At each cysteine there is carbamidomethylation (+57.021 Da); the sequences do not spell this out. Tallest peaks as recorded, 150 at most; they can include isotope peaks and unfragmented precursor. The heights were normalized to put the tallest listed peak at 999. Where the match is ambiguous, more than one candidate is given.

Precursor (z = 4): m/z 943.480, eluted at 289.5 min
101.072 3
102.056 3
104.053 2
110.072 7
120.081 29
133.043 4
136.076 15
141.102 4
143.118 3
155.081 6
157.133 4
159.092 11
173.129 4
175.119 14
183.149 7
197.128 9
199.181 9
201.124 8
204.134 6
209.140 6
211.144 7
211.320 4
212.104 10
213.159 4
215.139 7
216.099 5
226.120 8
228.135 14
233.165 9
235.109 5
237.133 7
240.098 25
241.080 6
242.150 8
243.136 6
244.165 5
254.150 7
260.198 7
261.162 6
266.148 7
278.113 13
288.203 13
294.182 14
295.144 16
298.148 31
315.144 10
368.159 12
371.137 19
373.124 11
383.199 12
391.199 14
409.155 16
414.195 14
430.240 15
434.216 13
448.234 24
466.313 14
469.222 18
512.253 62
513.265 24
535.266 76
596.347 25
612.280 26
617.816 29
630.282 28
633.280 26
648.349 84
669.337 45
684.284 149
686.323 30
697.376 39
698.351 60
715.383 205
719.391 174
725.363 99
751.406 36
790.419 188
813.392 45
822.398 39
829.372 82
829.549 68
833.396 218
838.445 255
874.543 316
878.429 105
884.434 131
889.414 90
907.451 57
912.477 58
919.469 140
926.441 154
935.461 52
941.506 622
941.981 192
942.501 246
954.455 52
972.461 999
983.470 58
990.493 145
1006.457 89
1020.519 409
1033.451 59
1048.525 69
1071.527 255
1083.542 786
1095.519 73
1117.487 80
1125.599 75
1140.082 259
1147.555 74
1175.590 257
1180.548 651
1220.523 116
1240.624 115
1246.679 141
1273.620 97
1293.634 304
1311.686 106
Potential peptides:
1. LANDVKLEELAANTHGFVGADLAQLCTEAALSCIR	very strong
Molecular formula: C161H264N46O54S2
Theoretical neutral mass: 3769.8767 Da
Stretches of unproven order: L1-D4, K6-L10, A11-F17, V18-D21
Marked peaks: 1083.542 b21^2+, 1180.548 y10, 1020.519 y9, 1293.634 y11, 1140.082 b22^2+, 1175.590 b23^2+, 790.419 y7, 719.391 y6, 919.469 y8, 648.349 y5, 535.266 y4, 1125.599 b10, 912.477 b17^2+, 120.081 imm F, 448.234 y3, 513.265 b5, 175.119 y1, 414.195 b4, 228.135 internal-VGA, 288.203 y2, 110.072 imm H, 133.043 imm C(cam), 157.133 a2, 101.072 imm Q, 102.056 imm E

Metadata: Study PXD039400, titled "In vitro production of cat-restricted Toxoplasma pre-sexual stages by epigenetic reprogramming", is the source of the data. Organisms in this study: Homo sapiens and Toxoplasma gondii RH. Experimental condition: strain: RH AP2XII-1 mAID / AP2XI-2 mAID; material: infected human foreskin fibroblast cells; genotype: AP2XII-1 and AP2XI-2 conditional double knockdown (auxin-inducible degron); treatment: indole-3-acetic acid (AP2 depletion); time: 48 h; medium: DMEM with 10% fetal bovine serum. The sample was digested using trypsin. The instrument in this experiment was Q Exactive HF.